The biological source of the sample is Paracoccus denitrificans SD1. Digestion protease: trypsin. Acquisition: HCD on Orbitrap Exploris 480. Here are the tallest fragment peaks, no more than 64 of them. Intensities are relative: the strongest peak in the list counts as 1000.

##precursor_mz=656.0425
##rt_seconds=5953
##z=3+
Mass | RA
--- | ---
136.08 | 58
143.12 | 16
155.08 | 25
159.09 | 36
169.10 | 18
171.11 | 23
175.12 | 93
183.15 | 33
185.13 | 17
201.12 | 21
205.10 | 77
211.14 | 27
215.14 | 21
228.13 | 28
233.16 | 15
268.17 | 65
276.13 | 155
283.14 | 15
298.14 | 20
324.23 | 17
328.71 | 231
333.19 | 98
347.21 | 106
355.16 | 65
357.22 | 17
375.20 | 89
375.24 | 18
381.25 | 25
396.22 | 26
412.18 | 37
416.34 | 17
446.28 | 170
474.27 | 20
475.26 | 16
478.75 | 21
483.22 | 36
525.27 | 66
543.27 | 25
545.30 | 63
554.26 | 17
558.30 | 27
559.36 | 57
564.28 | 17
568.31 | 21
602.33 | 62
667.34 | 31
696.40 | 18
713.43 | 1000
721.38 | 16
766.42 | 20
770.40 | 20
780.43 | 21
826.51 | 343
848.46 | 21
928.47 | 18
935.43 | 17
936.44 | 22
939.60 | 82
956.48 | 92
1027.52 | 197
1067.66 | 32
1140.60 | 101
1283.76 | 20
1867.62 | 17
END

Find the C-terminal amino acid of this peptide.
Residue: arginine (R).

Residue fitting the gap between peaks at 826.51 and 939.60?
That is a gap of 113.09, so it matches leucine or isoleucine (L/I) (residue mass 113.08).

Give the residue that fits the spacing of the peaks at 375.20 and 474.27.
The difference is 99.07, which corresponds to valine (V), residue mass 99.07.

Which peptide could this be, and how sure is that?
FGAVVAGPAEGALLGPLISAR (firm)

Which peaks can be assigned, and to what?
713.43 [y_7], 826.51 [y_8], 328.71 [y_6^2], 1027.52 [b_12], 446.28 [y_4], 276.13 [b_3], 347.21 [a_4], 1140.60 [b_13], 333.19 [y_3], 175.12 [y_1], 956.48 [b_11], 375.20 [b_4], 939.60 [y_9], 205.10 [b_2], 355.16 [int GPAE], 268.17 [int LGP], 545.30 [b_6], 602.33 [b_7], 559.36 [y_5], 183.15 [int PL-28], 1067.66 [y_11], 228.13 [int GAV], 211.14 [int PL], 381.25 [int LLGP], 155.08 [int GP], 171.11 [int AV], 201.12 [int IS], 474.27 [b_5], 298.14 [int PAE], 169.10 [int PA], 357.22 [y_7^2], 324.23 [int PLI], 185.13 [int AL], 143.12 [int AV-28]

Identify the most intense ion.
m/z 713.43 is labelled y_7, which refers to the last 7 residues (GPLISAR), charge 1+.

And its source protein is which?
Aldehyde dehydrogenase (Pden_1254, A1B1G5), residues 312 to 332.

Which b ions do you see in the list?
b2, b3, b4, b5, b6, b7, b11, b12 and b13.

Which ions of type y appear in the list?
y1, y3, y4, y5, y6, y7, y8, y9 and y11.